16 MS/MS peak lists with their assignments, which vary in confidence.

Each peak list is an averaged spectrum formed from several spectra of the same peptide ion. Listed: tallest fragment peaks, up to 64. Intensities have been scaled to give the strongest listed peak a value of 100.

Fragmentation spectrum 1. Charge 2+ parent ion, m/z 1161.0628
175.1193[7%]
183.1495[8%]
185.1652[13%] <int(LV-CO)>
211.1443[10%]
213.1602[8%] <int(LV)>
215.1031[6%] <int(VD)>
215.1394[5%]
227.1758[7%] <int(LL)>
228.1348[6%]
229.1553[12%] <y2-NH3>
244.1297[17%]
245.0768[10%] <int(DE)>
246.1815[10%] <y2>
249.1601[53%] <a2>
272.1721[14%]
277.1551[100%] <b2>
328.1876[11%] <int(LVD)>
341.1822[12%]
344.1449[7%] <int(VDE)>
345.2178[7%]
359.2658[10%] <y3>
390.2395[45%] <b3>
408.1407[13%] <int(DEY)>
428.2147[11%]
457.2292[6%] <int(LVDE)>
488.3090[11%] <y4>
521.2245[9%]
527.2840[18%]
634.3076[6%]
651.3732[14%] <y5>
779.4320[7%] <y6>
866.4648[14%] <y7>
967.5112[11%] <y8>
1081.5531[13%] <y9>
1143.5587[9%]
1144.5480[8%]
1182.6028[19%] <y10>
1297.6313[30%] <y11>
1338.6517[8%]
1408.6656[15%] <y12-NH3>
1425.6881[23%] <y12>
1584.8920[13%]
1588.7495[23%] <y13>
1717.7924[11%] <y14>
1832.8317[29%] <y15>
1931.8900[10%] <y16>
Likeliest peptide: YLLVDEYQDTNTSQYELVK
Est. probability: 99%
Other candidates: none
Chemical formula: C104H157N23O37
Bonds covered: 16 of 18

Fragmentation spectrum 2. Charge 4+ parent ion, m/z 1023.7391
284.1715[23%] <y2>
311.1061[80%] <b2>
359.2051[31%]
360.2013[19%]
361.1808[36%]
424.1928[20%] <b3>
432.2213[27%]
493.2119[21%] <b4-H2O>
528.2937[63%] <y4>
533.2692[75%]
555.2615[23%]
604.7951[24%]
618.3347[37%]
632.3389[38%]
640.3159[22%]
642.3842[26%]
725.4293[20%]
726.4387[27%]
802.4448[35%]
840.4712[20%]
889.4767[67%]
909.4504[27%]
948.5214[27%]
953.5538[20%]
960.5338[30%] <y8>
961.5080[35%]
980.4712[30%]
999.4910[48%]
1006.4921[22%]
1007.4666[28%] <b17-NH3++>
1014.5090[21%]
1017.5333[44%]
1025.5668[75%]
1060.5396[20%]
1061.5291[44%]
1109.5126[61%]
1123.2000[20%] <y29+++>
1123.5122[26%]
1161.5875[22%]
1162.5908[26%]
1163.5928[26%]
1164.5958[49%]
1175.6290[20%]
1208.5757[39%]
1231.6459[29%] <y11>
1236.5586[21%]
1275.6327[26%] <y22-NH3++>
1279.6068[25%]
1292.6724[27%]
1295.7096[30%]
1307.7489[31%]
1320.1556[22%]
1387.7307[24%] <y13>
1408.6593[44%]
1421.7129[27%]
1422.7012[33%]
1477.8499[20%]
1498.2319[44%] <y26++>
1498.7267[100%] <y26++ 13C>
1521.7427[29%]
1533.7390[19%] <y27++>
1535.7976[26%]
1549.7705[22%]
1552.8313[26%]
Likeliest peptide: YM[+15.9949]LSLTWN[+0.9840]APMEAFTEKDQFFHGVGVDGVYLPFHK
Est. probability: 70%
Other candidates: YM[+15.9949]LSLTWNAPMEAFTEKDQ[+0.9840]FFHGVGVDGVYLPFHK [20%]
Localization is not certain.

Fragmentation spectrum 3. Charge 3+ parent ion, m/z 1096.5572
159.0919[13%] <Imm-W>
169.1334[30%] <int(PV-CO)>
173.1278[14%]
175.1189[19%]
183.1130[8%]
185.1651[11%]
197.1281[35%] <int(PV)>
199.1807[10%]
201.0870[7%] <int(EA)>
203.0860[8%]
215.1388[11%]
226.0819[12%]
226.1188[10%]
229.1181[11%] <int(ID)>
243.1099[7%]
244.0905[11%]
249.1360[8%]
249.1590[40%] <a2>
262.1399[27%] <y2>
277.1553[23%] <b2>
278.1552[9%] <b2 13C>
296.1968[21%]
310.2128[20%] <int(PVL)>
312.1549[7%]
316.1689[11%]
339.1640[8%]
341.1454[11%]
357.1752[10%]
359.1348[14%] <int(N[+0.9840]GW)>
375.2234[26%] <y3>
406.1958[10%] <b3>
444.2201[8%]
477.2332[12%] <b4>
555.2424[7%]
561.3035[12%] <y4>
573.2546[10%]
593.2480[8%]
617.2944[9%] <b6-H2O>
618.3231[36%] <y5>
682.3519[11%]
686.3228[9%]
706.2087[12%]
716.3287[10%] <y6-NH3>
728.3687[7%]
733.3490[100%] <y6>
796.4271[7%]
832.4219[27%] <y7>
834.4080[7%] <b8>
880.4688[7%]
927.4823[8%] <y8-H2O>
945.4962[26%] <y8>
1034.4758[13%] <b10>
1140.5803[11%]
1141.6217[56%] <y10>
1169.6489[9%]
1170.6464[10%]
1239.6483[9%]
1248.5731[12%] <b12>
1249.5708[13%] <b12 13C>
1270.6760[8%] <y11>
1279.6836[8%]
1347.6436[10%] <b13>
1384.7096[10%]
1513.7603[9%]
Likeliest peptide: YIEASAAQEAVDVLLSLEN[+0.9840]EPVLVN[+0.9840]GWIDK
Est. probability: 98%
Other candidates: none
Chemical formula: C148H231N33O51
Bonds covered: 16 of 29

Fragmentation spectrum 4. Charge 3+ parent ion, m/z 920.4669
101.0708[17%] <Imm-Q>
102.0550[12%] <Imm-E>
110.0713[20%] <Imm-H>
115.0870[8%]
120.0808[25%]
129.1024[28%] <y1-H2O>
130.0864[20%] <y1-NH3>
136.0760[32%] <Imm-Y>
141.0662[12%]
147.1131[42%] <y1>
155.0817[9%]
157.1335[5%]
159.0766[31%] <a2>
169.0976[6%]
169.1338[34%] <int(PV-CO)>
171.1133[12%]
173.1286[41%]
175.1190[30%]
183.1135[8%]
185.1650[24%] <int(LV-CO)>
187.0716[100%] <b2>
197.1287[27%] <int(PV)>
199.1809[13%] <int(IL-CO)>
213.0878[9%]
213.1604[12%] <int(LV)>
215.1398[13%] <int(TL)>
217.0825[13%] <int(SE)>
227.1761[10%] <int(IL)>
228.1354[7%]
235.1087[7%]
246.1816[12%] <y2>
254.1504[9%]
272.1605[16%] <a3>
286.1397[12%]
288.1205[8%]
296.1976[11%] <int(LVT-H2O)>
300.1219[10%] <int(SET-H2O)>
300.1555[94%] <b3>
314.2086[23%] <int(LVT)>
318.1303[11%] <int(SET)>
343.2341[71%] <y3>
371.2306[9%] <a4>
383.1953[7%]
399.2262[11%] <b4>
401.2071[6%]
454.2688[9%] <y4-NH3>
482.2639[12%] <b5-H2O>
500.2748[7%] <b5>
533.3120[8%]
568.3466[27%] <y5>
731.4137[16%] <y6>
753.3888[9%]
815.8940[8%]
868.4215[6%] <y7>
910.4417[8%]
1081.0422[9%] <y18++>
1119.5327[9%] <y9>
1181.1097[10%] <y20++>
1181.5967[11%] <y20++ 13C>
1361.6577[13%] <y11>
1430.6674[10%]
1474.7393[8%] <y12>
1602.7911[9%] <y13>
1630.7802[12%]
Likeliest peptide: GELVTVSETLQQILENHDYPQPVK with a sodium ion in place of a proton (+21.982 Da); the site is not settled
Est. probability: 99%
Other candidates: none

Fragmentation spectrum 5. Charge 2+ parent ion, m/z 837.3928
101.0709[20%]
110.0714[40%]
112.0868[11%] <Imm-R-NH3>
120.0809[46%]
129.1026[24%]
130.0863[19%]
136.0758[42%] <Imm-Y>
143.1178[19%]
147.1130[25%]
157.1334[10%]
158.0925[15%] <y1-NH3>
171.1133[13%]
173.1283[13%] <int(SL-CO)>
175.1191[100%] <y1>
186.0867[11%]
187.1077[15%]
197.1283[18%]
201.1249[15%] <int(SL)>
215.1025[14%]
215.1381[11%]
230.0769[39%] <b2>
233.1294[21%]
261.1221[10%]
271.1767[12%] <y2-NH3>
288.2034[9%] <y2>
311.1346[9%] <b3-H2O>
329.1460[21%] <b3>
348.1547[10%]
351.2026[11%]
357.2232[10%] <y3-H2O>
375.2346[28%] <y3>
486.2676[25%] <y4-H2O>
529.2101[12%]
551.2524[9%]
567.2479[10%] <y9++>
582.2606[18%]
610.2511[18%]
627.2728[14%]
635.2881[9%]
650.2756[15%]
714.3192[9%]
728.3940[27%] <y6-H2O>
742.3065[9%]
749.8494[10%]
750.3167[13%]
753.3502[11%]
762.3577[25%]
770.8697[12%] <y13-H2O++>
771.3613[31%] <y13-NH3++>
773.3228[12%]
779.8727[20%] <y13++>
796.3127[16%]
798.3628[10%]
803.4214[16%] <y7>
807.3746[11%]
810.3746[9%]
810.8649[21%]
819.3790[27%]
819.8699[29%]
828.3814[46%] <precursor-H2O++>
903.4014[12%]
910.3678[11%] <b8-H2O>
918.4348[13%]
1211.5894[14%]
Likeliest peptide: DNVVIYEGELESLR and a potassium ion in place of a proton (+37.956 Da), position not fixed by the fragments
Est. probability: 99%
Other candidates: none

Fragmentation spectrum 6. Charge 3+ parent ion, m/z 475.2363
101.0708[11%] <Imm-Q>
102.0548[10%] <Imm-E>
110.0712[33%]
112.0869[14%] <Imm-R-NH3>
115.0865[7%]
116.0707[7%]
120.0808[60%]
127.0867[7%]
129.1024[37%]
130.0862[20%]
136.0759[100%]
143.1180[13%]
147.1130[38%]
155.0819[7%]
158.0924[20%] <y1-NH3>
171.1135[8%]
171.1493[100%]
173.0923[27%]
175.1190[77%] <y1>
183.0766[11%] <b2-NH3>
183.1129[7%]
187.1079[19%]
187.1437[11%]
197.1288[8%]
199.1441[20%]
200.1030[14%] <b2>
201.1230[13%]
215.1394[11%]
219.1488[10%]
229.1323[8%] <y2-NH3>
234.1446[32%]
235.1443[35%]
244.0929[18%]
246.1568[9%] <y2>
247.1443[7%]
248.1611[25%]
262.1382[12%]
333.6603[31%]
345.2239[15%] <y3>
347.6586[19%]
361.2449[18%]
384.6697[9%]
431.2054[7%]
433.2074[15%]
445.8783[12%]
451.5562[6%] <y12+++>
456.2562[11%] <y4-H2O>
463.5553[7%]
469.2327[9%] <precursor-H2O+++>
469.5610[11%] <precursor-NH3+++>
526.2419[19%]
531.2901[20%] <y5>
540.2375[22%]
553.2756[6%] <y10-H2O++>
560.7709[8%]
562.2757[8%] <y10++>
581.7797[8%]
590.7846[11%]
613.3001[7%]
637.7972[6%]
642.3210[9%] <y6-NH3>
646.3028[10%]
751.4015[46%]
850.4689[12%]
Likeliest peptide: AQTILEAQGEVAR with a potassium ion in place of a proton (+37.956 Da); the site is not settled
Est. probability: 99%
Other candidates: none

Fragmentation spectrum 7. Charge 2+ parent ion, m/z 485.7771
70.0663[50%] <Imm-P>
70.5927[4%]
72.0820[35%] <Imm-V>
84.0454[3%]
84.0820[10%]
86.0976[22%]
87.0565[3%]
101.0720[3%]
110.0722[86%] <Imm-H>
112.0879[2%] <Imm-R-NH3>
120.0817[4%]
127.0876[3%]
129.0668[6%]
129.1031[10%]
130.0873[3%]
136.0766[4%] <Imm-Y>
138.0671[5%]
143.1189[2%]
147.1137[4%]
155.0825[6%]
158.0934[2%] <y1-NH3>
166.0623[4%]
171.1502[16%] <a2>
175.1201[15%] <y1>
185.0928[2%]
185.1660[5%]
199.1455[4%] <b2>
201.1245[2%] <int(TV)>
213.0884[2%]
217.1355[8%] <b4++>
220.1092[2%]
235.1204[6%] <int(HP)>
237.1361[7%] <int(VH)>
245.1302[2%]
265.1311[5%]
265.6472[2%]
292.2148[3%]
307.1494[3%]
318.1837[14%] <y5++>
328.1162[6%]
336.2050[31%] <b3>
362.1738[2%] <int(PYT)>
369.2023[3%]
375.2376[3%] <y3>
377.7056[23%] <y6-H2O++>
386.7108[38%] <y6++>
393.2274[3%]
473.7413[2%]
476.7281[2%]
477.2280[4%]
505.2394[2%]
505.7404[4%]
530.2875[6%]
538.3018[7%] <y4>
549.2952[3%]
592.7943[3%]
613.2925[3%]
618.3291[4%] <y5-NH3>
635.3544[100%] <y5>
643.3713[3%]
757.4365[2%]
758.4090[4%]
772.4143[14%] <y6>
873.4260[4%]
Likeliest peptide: VVHPYTVR
Est. probability: 98%
Other candidates: none
Chemical formula: C45H71N13O11
Bonds covered: 5 of 7

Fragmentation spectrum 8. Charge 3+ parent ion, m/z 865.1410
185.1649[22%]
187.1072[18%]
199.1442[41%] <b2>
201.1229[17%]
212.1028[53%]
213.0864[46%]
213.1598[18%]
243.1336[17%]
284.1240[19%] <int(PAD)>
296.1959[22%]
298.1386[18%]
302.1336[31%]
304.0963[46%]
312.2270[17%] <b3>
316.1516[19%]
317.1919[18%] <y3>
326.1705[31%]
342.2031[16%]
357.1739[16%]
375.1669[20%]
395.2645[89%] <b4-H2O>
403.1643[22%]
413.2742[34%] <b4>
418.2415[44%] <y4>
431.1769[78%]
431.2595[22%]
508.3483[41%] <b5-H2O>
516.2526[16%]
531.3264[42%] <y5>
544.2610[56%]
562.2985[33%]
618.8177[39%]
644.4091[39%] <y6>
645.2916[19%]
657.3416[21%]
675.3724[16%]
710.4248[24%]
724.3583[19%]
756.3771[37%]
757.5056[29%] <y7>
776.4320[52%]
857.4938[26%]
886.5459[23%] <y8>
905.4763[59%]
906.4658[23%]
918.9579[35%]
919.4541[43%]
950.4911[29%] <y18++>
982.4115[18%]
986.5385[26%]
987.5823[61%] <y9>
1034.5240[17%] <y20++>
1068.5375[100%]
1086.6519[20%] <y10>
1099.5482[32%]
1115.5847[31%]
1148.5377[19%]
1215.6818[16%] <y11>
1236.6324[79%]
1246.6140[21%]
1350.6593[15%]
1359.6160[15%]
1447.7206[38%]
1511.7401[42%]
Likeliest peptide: VVLTIPAPADANSEEVTEILLTAAR
Est. probability: 55%
Other candidates: VVLTIPAPANAN[+0.9840]SEEVTEILLTAAR [20%]; VVLTIPAPAN[+0.9840]ANSEEVTEILLTAAR [15%]

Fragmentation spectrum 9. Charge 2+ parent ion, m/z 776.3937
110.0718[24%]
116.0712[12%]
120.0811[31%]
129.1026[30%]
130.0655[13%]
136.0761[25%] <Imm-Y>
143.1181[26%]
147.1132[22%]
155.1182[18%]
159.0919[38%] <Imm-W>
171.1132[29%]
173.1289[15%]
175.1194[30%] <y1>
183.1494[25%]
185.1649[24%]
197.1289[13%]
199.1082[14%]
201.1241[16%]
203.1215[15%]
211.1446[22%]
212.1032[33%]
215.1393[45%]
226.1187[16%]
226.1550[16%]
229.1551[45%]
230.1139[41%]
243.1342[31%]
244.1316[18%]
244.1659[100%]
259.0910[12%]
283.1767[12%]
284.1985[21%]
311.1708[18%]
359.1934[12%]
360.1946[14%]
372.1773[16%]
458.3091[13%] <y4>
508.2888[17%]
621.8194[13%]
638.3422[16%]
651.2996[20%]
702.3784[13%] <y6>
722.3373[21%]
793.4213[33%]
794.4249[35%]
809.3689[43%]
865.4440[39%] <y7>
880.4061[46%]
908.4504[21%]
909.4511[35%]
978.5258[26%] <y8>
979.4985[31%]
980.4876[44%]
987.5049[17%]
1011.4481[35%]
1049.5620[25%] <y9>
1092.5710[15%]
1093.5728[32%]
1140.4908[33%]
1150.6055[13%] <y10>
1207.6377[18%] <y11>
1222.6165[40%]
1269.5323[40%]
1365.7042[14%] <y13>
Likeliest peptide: WGTGTALYEDLVAR
Est. probability: 99%
Other candidates: none
Chemical formula: C70H106N18O22
Bonds covered: 9 of 13

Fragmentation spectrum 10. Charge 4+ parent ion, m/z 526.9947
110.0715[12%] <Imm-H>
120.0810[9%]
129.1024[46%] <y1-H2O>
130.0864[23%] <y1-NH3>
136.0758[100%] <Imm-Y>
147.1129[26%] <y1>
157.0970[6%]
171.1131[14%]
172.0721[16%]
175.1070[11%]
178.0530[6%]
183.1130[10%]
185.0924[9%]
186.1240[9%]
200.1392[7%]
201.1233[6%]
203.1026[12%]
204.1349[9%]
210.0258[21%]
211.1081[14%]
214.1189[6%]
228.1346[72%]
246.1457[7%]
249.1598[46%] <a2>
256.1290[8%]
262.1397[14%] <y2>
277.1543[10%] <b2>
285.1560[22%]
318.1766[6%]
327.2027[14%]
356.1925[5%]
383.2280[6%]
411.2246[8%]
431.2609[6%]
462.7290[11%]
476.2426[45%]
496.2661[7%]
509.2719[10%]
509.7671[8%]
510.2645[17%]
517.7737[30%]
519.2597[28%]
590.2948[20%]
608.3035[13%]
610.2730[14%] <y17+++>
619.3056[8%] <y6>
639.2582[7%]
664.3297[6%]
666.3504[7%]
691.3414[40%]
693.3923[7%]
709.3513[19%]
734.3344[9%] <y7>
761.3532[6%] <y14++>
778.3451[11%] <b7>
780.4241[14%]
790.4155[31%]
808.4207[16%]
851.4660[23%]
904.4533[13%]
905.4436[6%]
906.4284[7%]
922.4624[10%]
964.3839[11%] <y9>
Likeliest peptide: YLSGYGHHIIDDDGGKDDK
Est. probability: 90%
Other candidates: none
Chemical formula: C91H133N25O33
Bonds covered: 8 of 18

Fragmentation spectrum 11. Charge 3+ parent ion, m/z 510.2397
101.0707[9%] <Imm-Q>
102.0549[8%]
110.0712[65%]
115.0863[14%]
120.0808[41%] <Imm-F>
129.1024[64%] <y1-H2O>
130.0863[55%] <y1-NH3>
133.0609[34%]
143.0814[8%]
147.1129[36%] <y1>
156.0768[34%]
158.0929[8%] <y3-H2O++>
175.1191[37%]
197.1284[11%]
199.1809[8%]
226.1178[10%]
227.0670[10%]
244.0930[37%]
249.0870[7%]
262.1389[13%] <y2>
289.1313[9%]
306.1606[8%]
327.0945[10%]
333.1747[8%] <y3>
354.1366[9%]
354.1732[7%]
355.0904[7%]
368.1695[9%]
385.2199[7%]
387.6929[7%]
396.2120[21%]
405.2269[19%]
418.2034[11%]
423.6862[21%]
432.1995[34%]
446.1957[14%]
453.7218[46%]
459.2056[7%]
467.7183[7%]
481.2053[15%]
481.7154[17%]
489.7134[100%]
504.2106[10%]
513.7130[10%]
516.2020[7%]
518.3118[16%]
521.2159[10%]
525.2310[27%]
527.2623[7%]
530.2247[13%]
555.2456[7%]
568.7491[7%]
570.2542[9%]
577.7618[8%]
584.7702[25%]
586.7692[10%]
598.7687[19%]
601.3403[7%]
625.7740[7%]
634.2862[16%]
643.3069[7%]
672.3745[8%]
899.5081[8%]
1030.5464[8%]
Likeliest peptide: DQLIAGVQDAFADK and a potassium ion in place of a proton (+37.956 Da), position not fixed by the fragments
Est. probability: 60%
Other candidates: something else [40%]

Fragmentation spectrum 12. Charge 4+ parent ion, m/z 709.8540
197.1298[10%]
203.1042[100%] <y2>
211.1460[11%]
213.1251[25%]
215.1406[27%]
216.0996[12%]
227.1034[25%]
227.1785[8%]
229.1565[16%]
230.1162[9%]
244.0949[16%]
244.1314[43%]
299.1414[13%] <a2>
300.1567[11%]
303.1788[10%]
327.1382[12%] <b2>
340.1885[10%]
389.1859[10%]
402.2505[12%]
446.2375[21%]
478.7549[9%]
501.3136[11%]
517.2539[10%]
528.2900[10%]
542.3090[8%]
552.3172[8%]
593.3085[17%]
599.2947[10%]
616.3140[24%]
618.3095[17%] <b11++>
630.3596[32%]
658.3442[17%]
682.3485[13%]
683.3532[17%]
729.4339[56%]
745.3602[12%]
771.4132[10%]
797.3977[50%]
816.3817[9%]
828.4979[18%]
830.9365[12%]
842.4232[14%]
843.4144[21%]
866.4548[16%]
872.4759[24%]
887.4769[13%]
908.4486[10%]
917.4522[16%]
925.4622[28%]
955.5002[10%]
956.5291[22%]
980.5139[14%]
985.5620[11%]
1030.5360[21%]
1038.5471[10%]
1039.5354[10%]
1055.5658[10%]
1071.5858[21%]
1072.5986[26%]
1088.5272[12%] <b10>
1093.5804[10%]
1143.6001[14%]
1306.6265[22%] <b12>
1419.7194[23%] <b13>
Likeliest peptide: YYNPAVHTAAFALPQYLQDALASQPS
Est. probability: 60%
Other candidates: something else [40%]

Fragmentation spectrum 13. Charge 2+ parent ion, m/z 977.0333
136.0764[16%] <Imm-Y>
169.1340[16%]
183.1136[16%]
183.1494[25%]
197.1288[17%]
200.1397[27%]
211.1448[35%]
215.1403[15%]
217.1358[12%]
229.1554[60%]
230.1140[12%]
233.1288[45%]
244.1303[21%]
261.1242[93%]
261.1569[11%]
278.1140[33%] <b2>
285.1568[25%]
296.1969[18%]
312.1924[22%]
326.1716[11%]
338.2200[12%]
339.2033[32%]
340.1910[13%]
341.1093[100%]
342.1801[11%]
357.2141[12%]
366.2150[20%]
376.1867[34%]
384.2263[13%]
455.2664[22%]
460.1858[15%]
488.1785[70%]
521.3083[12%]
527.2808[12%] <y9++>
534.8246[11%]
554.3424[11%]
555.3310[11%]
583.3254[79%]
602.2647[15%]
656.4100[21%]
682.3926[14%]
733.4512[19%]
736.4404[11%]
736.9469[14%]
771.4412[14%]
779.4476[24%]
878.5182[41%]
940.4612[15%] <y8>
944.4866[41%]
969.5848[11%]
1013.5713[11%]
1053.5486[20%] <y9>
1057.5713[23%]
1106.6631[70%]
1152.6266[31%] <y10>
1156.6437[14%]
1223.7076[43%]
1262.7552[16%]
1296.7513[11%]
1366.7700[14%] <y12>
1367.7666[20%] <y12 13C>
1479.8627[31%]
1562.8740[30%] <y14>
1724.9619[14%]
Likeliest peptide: YNLPVTIVIFNNGGIYR
Est. probability: 90%
Other candidates: none
Chemical formula: C92H141N23O24
Bonds covered: 6 of 16

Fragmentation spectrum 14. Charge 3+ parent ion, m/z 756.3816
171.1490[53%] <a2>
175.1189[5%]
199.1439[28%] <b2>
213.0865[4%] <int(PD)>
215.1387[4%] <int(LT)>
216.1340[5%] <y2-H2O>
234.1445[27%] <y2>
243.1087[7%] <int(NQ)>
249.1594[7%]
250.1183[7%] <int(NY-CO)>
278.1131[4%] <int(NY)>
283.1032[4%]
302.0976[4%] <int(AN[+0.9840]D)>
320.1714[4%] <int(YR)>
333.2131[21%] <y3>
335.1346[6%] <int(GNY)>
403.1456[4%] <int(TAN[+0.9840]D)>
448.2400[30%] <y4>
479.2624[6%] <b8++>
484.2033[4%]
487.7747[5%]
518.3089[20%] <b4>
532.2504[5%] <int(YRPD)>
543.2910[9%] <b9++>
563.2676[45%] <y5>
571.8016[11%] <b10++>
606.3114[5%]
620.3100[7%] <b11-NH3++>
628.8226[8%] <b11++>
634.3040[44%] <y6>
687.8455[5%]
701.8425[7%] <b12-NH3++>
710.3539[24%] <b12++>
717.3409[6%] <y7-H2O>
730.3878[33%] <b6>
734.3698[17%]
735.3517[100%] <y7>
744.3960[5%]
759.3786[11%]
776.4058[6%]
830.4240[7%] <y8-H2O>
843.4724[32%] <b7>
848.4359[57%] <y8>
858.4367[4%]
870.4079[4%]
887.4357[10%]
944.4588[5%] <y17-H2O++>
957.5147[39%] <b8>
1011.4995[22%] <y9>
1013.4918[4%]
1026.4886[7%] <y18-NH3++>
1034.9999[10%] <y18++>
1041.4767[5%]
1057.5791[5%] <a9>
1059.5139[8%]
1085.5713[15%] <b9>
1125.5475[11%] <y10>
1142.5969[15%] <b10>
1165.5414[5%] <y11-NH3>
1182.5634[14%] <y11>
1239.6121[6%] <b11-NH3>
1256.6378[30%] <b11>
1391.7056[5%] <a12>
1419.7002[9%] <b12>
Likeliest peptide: VVYRPDINQGNYLTAN[+0.9840]DVSK
Est. probability: 99%
Other candidates: none
Chemical formula: C99H155N27O34
Bonds covered: 15 of 19

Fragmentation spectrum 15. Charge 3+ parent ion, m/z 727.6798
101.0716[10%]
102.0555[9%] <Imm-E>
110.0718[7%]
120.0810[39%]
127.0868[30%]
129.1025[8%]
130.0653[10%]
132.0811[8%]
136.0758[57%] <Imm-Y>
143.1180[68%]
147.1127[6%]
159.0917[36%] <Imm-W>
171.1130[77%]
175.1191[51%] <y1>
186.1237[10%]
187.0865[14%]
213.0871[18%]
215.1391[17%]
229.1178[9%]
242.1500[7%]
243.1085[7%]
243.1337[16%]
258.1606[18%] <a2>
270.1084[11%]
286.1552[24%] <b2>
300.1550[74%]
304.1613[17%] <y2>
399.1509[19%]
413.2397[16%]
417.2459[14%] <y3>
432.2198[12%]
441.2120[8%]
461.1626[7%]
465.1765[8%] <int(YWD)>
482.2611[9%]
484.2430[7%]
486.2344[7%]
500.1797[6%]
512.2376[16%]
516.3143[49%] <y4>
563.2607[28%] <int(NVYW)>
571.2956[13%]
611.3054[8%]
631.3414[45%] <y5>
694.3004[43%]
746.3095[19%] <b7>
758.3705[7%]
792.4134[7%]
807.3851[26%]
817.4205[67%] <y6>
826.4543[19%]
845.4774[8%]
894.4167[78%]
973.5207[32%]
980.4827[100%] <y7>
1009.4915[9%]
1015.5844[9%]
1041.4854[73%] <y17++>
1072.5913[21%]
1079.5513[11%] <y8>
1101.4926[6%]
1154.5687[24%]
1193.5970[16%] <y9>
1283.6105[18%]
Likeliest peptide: VWSNSGDLQ[+0.9840]NVYWDVLER
Est. probability: 45%
Other candidates: VWSN[+0.9840]SGDLQNVYWDVLER [30%]; VWSNSGDLQN[+0.9840]VYWDVLER [25%]
Localization is not certain.

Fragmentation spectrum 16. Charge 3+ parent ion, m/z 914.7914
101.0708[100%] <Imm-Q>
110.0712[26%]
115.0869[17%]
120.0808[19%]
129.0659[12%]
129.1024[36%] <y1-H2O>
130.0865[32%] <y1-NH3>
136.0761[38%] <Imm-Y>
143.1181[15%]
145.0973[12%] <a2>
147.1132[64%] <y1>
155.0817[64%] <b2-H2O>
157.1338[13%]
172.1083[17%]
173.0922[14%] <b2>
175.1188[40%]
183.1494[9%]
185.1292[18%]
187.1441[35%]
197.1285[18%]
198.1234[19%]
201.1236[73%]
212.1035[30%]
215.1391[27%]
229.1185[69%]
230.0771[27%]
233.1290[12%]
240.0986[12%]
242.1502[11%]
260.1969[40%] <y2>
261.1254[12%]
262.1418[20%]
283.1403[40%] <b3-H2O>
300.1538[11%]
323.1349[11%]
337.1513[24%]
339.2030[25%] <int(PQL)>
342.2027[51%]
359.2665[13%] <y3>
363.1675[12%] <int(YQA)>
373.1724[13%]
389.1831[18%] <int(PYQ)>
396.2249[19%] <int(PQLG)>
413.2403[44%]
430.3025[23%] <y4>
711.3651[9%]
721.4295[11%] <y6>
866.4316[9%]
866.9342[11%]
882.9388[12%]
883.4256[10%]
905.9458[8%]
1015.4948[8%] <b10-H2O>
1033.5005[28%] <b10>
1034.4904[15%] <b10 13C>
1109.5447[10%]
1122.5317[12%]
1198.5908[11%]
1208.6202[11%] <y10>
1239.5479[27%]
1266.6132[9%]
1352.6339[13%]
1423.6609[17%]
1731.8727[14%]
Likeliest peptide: ATQPQLGISDPYQLTEEQYQAVLK plus a sodium ion in place of a proton (+21.982 Da), site not determined
Est. probability: 90%
Other candidates: none

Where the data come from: Sample source (organism): Escherichia coli. The experiment used HCD for fragmentation.